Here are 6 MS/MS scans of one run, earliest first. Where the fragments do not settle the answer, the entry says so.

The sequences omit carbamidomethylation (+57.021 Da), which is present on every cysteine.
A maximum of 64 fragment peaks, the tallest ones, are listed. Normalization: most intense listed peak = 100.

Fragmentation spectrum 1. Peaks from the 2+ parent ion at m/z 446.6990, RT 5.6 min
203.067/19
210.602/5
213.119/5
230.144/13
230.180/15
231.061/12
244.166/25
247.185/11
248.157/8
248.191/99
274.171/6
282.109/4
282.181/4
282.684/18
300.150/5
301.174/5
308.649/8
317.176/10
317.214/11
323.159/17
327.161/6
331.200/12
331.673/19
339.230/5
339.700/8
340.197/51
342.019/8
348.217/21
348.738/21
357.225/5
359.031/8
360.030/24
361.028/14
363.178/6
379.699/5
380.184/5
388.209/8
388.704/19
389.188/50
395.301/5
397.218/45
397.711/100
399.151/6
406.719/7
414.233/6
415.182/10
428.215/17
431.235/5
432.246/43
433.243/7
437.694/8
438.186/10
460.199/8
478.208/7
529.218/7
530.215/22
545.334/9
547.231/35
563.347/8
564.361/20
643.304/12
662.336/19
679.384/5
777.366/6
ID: DDK[Label:2H(4)]DS[Phospho]PK[Label:2H(4)]
Estimated confidence: high, 99%
Other possibilities: none close
Annotated peaks:
203.067/19 (a2)
210.602/5 (?)
213.119/5 (?)
230.144/13 (?)
230.180/15 (y2-H2O)
231.061/12 (b2)
244.166/25 (?)
247.185/11 (?)
248.157/8 (internal DK[Label:2H(4)])
248.191/99 (y2)
274.171/6 (?)
282.109/4 (?)
282.181/4 (?)
282.684/18 (y5-H3PO4 2+)
300.150/5 (?)
301.174/5 (?)
308.649/8 (?)
317.176/10 (?)
317.214/11 (y3-H3PO4)
323.159/17 (y5-NH3 2+)
327.161/6 (?)
331.200/12 (?)
331.673/19 (y5 2+)
339.230/5 (?)
339.700/8 (?)
340.197/51 (y6-H3PO4 2+)
342.019/8 (?)
348.217/21 (?)
348.738/21 (?)
357.225/5 (?)
359.031/8 (?)
360.030/24 (?)
361.028/14 (?)
363.178/6 (b3)
379.699/5 (?)
380.184/5 (y6-H2O 2+)
388.209/8 (?)
388.704/19 (?)
389.188/50 (y6 2+)
395.301/5 (?)
397.218/45 (?)
397.711/100 (parent-H3PO4 2+)
399.151/6 (?)
406.719/7 (?)
414.233/6 (?)
415.182/10 (y3)
428.215/17 (?)
431.235/5 (?)
432.246/43 (y4-H3PO4)
433.243/7 (?)
437.694/8 (parent-H2O 2+)
438.186/10 (parent-NH3 2+)
460.199/8 (b4-H2O)
478.208/7 (b4)
529.218/7 (?)
530.215/22 (y4)
545.334/9 (?)
547.231/35 (b5-H3PO4)
563.347/8 (?)
564.361/20 (y5-H3PO4)
643.304/12 (?)
662.336/19 (y5)
679.384/5 (y6-H3PO4)
777.366/6 (y6)

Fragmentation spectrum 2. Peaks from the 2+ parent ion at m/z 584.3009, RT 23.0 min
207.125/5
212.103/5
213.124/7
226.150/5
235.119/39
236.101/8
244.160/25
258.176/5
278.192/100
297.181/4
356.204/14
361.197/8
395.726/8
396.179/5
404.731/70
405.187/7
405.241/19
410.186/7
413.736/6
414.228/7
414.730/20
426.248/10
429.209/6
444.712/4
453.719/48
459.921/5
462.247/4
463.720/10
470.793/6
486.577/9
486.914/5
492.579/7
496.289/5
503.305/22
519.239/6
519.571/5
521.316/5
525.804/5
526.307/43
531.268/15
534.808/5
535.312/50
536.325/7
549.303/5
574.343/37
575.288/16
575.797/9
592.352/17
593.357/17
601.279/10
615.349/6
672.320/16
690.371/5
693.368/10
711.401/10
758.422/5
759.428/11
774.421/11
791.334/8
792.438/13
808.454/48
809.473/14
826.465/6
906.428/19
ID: EK[Label:2H(4)]PHAGVS[Phospho]PR[Label:13C(6)]
Estimated confidence: high, 99%
Other possibilities: none close
Annotated peaks:
207.125/5 (internal PH-CO)
212.103/5 (?)
213.124/7 (?)
226.150/5 (?)
235.119/39 (internal PH)
236.101/8 (?)
244.160/25 (b2-H2O)
258.176/5 (?)
278.192/100 (y2)
297.181/4 (?)
356.204/14 (y7-H3PO4 2+)
361.197/8 (?)
395.726/8 (?)
396.179/5 (?)
404.731/70 (y8-H3PO4 2+)
405.187/7 (y7 2+)
405.241/19 (?)
410.186/7 (?)
413.736/6 (?)
414.228/7 (?)
414.730/20 (?)
426.248/10 (?)
429.209/6 (?)
444.712/4 (y8-H2O 2+)
453.719/48 (y8 2+)
459.921/5 (?)
462.247/4 (internal PHAGV)
463.720/10 (?)
470.793/6 (y9-H3PO4 2+)
486.577/9 (?)
486.914/5 (?)
492.579/7 (?)
496.289/5 (b4)
503.305/22 (y5-H3PO4)
519.239/6 (?)
519.571/5 (?)
521.316/5 (?)
525.804/5 (?)
526.307/43 (?)
531.268/15 (?)
534.808/5 (?)
535.312/50 (parent-H3PO4 2+)
536.325/7 (?)
549.303/5 (b5-H2O)
574.343/37 (y6-H3PO4)
575.288/16 (parent-H2O 2+)
575.797/9 (parent-NH3 2+)
592.352/17 (?)
593.357/17 (?)
601.279/10 (y5)
615.349/6 (?)
672.320/16 (y6)
690.371/5 (?)
693.368/10 (?)
711.401/10 (y7-H3PO4)
758.422/5 (?)
759.428/11 (?)
774.421/11 (?)
791.334/8 (?)
792.438/13 (b8-H3PO4)
808.454/48 (y8-H3PO4)
809.473/14 (?)
826.465/6 (?)
906.428/19 (y8)

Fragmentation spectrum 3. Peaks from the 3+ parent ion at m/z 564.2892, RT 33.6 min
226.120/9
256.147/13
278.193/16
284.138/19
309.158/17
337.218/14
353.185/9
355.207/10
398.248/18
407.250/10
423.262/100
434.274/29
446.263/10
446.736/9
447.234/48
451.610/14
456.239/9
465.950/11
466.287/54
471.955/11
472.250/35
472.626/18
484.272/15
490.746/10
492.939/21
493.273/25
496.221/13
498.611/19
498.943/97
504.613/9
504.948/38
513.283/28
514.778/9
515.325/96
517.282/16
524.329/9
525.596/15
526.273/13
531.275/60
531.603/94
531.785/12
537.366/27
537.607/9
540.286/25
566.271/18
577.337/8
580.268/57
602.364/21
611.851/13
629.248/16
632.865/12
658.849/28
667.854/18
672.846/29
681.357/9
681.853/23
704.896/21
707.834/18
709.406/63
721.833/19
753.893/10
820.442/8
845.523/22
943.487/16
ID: SPSVS[Phospho]PSK[Label:2H(4)]QPVSTSSK[Label:2H(4)]
Estimated confidence: medium, 70%
Other possibilities: none close
Annotated peaks:
226.120/9 (?)
256.147/13 (?)
278.193/16 (?)
284.138/19 (?)
309.158/17 (?)
337.218/14 (?)
353.185/9 (b4-H2O)
355.207/10 (y7 2+)
398.248/18 (?)
407.250/10 (?)
423.262/100 (?)
434.274/29 (?)
446.263/10 (?)
446.736/9 (?)
447.234/48 (?)
451.610/14 (?)
456.239/9 (?)
465.950/11 (?)
466.287/54 (?)
471.955/11 (?)
472.250/35 (?)
472.626/18 (?)
484.272/15 (?)
490.746/10 (?)
492.939/21 (?)
493.273/25 (?)
496.221/13 (?)
498.611/19 (?)
498.943/97 (?)
504.613/9 (?)
504.948/38 (?)
513.283/28 (y5)
514.778/9 (?)
515.325/96 (?)
517.282/16 (?)
524.329/9 (?)
525.596/15 (?)
526.273/13 (?)
531.275/60 (?)
531.603/94 (?)
531.785/12 (?)
537.366/27 (?)
537.607/9 (?)
540.286/25 (?)
566.271/18 (?)
577.337/8 (y11 2+)
580.268/57 (?)
602.364/21 (?)
611.851/13 (y12-H3PO4 2+)
629.248/16 (?)
632.865/12 (?)
658.849/28 (?)
667.854/18 (?)
672.846/29 (?)
681.357/9 (?)
681.853/23 (?)
704.896/21 (y14-H3PO4 2+)
707.834/18 (?)
709.406/63 (y7)
721.833/19 (?)
753.893/10 (y14 2+)
820.442/8 (y8-NH3)
845.523/22 (?)
943.487/16 (?)

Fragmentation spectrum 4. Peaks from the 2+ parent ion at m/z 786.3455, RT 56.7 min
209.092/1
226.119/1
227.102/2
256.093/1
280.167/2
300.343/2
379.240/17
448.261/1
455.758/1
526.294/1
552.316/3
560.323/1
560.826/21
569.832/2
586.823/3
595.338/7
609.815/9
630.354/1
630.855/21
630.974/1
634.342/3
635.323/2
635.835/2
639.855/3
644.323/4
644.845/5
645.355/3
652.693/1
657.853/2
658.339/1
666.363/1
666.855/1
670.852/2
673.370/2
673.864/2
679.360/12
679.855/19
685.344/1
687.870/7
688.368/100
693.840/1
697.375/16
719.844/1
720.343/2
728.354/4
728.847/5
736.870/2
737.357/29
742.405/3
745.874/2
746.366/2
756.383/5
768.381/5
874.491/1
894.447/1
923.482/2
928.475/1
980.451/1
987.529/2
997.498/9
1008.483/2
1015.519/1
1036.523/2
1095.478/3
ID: DAS[Phospho]PINR[Label:13C(6)]WS[Phospho]PTR[Label:13C(6)]
Estimated confidence: high, 99%
Other possibilities: none close
Annotated peaks:
209.092/1 (?)
226.119/1 (?)
227.102/2 (?)
256.093/1 (b3-H3PO4)
280.167/2 (?)
300.343/2 (?)
379.240/17 (y3)
448.261/1 (y4-H3PO4)
455.758/1 (y7-H3PO4 2+)
526.294/1 (?)
552.316/3 (?)
560.323/1 (?)
560.826/21 (y9-H3PO4 2+)
569.832/2 (?)
586.823/3 (?)
595.338/7 (?)
609.815/9 (y9 2+)
630.354/1 (?)
630.855/21 (?)
630.974/1 (?)
634.342/3 (y5-H3PO4)
635.323/2 (?)
635.835/2 (?)
639.855/3 (?)
644.323/4 (y10-H3PO4 2+)
644.845/5 (?)
645.355/3 (?)
652.693/1 (?)
657.853/2 (?)
658.339/1 (?)
666.363/1 (?)
666.855/1 (?)
670.852/2 (?)
673.370/2 (?)
673.864/2 (?)
679.360/12 (?)
679.855/19 (y11-H3PO4 2+)
685.344/1 (?)
687.870/7 (?)
688.368/100 (?)
693.840/1 (?)
697.375/16 (?)
719.844/1 (?)
720.343/2 (?)
728.354/4 (?)
728.847/5 (?)
736.870/2 (?)
737.357/29 (parent-H3PO4 2+)
742.405/3 (b7-H3PO4)
745.874/2 (?)
746.366/2 (?)
756.383/5 (?)
768.381/5 (?)
874.491/1 (?)
894.447/1 (y6)
923.482/2 (?)
928.475/1 (b8-H3PO4)
980.451/1 (?)
987.529/2 (?)
997.498/9 (?)
1008.483/2 (y7)
1015.519/1 (?)
1036.523/2 (?)
1095.478/3 (b9-H3PO4)

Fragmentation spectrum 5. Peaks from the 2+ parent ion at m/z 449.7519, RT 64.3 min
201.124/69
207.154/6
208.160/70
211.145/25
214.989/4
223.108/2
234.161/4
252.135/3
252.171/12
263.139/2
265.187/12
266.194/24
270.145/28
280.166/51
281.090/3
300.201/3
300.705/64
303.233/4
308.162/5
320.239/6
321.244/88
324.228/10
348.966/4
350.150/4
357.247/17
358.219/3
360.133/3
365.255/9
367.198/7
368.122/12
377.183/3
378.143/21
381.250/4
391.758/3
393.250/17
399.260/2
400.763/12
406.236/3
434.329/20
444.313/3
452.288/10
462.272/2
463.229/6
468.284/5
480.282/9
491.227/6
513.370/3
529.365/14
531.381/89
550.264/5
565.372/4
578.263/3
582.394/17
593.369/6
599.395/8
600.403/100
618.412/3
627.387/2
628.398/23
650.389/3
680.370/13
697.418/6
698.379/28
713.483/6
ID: SLS[Phospho]PIIGK[Label:2H(4)]
Estimated confidence: high, 99%
Other possibilities: none close
Annotated peaks:
201.124/69 (b2)
207.154/6 (?)
208.160/70 (y2)
211.145/25 (internal PI)
214.989/4 (?)
223.108/2 (?)
234.161/4 (?)
252.135/3 (?)
252.171/12 (?)
263.139/2 (?)
265.187/12 (?)
266.194/24 (y5 2+)
270.145/28 (b3-H3PO4)
280.166/51 (?)
281.090/3 (internal LS[Phospho])
300.201/3 (?)
300.705/64 (y6-H3PO4 2+)
303.233/4 (y3-H2O)
308.162/5 (?)
320.239/6 (?)
321.244/88 (y3)
324.228/10 (internal PII)
348.966/4 (?)
350.150/4 (?)
357.247/17 (y7-H3PO4 2+)
358.219/3 (?)
360.133/3 (internal LS[Phospho]P-H2O)
365.255/9 (?)
367.198/7 (b4-H3PO4)
368.122/12 (b3)
377.183/3 (?)
378.143/21 (internal LS[Phospho]P)
381.250/4 (internal PIIG)
391.758/3 (?)
393.250/17 (?)
399.260/2 (?)
400.763/12 (parent-H3PO4 2+)
406.236/3 (y7 2+)
434.329/20 (y4)
444.313/3 (?)
452.288/10 (?)
462.272/2 (?)
463.229/6 (?)
468.284/5 (?)
480.282/9 (b5-H3PO4)
491.227/6 (internal LS[Phospho]PI)
513.370/3 (?)
529.365/14 (?)
531.381/89 (y5)
550.264/5 (a5)
565.372/4 (?)
578.263/3 (b5)
582.394/17 (?)
593.369/6 (b6-H3PO4)
599.395/8 (?)
600.403/100 (y6-H3PO4)
618.412/3 (?)
627.387/2 (?)
628.398/23 (?)
650.389/3 (b7-H3PO4)
680.370/13 (y6-H2O)
697.418/6 (?)
698.379/28 (y6)
713.483/6 (y7-H3PO4)

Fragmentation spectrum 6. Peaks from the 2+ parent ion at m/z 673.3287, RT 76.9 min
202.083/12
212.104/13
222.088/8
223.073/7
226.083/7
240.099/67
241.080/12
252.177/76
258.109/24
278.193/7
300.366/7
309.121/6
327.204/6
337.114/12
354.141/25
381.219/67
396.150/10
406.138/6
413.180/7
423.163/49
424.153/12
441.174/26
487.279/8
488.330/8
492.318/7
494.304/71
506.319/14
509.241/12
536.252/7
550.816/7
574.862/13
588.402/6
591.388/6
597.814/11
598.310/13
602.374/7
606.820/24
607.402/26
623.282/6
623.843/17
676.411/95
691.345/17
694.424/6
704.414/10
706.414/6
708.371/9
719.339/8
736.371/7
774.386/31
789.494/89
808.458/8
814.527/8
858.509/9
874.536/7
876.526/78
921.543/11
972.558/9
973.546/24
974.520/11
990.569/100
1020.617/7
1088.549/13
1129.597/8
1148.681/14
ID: EQNSLS[Phospho]LLEAR[Label:13C(6)]
Estimated confidence: high, 99%
Other possibilities: none close
Annotated peaks:
202.083/12 (internal NS)
212.104/13 (?)
222.088/8 (?)
223.073/7 (?)
226.083/7 (?)
240.099/67 (b2-H2O)
241.080/12 (b2-NH3)
252.177/76 (y2)
258.109/24 (b2)
278.193/7 (?)
300.366/7 (?)
309.121/6 (?)
327.204/6 (?)
337.114/12 (?)
354.141/25 (b3-H2O)
381.219/67 (y3)
396.150/10 (?)
406.138/6 (?)
413.180/7 (?)
423.163/49 (?)
424.153/12 (?)
441.174/26 (b4-H2O)
487.279/8 (?)
488.330/8 (?)
492.318/7 (?)
494.304/71 (y4)
506.319/14 (?)
509.241/12 (?)
536.252/7 (?)
550.816/7 (?)
574.862/13 (?)
588.402/6 (?)
591.388/6 (?)
597.814/11 (?)
598.310/13 (?)
602.374/7 (?)
606.820/24 (?)
607.402/26 (?)
623.282/6 (?)
623.843/17 (?)
676.411/95 (y6-H3PO4)
691.345/17 (?)
694.424/6 (?)
704.414/10 (?)
706.414/6 (?)
708.371/9 (?)
719.339/8 (?)
736.371/7 (?)
774.386/31 (y6)
789.494/89 (y7-H3PO4)
808.458/8 (?)
814.527/8 (?)
858.509/9 (?)
874.536/7 (?)
876.526/78 (y8-H3PO4)
921.543/11 (?)
972.558/9 (?)
973.546/24 (?)
974.520/11 (?)
990.569/100 (y9-H3PO4)
1020.617/7 (?)
1088.549/13 (y9)
1129.597/8 (?)
1148.681/14 (?)

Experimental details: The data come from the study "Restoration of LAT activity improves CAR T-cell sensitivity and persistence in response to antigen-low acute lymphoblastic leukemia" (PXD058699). Species: Homo sapiens. The sample: strain: Jurkat (CD22BBz CAR clone) co-incubated with NALM6; material: cells; time: 15 min co-incubation; extract: phosphopeptides (TiO2 and Fe-NTA enrichment); fraction: high pH fraction 11. Protein digestion was performed with trypsin. The instrument in this experiment was Q Exactive HF-X; ions were fragmented by HCD.